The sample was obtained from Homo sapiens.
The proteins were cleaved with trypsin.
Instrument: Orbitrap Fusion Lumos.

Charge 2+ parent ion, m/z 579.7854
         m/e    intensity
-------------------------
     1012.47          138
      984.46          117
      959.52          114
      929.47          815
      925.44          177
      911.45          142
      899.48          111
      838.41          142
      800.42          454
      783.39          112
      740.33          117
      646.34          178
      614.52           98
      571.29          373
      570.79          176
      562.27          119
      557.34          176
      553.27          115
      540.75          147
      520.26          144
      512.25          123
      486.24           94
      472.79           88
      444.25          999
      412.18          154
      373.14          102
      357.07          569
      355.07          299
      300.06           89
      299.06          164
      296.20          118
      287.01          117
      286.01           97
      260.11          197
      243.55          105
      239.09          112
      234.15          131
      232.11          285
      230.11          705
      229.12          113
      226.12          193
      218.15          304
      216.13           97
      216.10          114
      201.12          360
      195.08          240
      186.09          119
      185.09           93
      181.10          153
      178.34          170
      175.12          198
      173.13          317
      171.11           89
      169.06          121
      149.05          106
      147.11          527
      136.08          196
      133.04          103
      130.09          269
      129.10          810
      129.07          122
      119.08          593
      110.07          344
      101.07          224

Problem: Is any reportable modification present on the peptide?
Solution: No modifications to list.

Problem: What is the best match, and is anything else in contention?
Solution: TQENELPEAK (99%)

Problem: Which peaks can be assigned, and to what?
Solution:
- imm. Q, 101.07
- y1-H2O+, 129.10
- y1-NH3+, 130.09
- y1+, 147.11
- y2-NH3+, 201.12
- y2+, 218.15
- b2+, 230.11
- ENE internal, 373.14
- y4+, 444.25
- y9-H2O++, 520.26
- y5+, 557.34
- precursor-H2O++, 570.79
- y7-NH3+, 783.39
- y7+, 800.42
- y8-H2O+, 911.45
- y8+, 929.47
- a9+, 984.46
- b9+, 1012.47

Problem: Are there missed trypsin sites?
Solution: Missed cleavages: none.

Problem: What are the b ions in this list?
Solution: b2 and b9.

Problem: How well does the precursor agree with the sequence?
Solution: The calculated m/z equals 579.7855; accordingly, the error equals -0.2 ppm.